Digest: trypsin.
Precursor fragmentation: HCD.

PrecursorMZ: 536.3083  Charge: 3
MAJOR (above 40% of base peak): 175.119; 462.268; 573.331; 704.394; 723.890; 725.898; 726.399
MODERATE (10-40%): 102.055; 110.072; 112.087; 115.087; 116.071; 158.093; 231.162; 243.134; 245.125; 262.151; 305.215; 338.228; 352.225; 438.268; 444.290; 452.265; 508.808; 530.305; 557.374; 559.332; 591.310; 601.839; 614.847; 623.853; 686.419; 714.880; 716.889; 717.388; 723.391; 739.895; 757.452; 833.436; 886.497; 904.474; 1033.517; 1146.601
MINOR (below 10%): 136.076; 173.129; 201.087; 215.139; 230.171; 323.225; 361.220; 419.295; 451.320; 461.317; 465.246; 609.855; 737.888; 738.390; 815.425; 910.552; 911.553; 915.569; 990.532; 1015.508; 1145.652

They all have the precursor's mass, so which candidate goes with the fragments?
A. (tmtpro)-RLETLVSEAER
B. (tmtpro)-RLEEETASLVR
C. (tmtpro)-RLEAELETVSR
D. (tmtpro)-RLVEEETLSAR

C, which is (tmtpro)-RLEAELETVSR. Tally of matched b and y ions: 8 for A, 8 for B, 18 for C and 6 for D.

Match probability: 99%
Peak identities:
102.055,Imm-E
112.087,Imm-R-NH3
158.093,y_1-NH3+
175.119,y_1+
201.087,internal-EA
215.139,internal-LE-CO
231.162,b_1++
243.134,internal-LE
245.125,y_2-NH3+
262.151,y_2+
305.215,cleaved tag
352.225,b_3++
361.220,y_3+
452.265,b_5++
461.317,b_1+
462.268,y_4+
508.808,b_6++
530.305,precursor-H2O+++
557.374,b_2-NH3+
573.331,b_7++
591.310,y_5+
614.847,b_8-H2O++
623.853,b_8++
686.419,b_3-NH3+
704.394,y_6+
757.452,b_4-NH3+
815.425,y_7-H2O+
833.436,y_7+
886.497,b_5-NH3+
904.474,y_8+
1015.508,y_9-H2O+
1033.517,y_9+
1145.652,b_7+
1146.601,y_10+